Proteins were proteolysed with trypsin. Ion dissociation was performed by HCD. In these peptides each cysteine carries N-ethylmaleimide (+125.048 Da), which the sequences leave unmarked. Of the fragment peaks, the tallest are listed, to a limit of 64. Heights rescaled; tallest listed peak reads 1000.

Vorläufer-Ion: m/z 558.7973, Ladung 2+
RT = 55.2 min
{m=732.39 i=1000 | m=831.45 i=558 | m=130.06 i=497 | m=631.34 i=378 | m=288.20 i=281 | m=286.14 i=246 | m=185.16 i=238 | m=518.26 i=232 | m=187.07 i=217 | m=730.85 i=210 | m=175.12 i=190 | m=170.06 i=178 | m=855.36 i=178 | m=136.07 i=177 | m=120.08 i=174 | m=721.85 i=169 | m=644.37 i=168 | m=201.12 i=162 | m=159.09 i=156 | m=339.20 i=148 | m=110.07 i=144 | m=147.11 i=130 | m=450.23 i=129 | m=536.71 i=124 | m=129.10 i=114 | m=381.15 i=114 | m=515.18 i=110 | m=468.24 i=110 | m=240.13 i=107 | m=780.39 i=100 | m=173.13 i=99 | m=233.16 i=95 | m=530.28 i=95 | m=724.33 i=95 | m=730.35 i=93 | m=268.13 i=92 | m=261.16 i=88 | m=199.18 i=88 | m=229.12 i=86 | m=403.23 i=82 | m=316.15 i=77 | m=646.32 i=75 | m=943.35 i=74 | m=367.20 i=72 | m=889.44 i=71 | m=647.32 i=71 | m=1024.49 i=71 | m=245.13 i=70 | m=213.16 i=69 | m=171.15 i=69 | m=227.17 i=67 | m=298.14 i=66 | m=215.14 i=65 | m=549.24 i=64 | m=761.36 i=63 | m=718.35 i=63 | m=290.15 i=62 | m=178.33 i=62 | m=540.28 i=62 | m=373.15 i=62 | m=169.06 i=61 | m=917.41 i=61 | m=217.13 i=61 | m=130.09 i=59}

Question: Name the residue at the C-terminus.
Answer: R, that is, arginine.

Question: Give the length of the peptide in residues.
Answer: Number of residues: 10.

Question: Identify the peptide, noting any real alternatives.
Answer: EGVVTIDDLR, probability 99%

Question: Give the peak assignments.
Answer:
* 169.06 = b2-H2O
* 175.12 = y1
* 187.07 = b2
* 268.13 = b3-H2O
* 286.14 = b3
* 288.20 = y2
* 367.20 = b4-H2O
* 403.23 = y3
* 468.24 = b5-H2O
* 518.26 = y4
* 631.34 = y5
* 732.39 = y6
* 831.45 = y7

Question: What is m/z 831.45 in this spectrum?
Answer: It is y7 at m/z 831.45: the last 7 residues (VTIDDLR), charge 1+.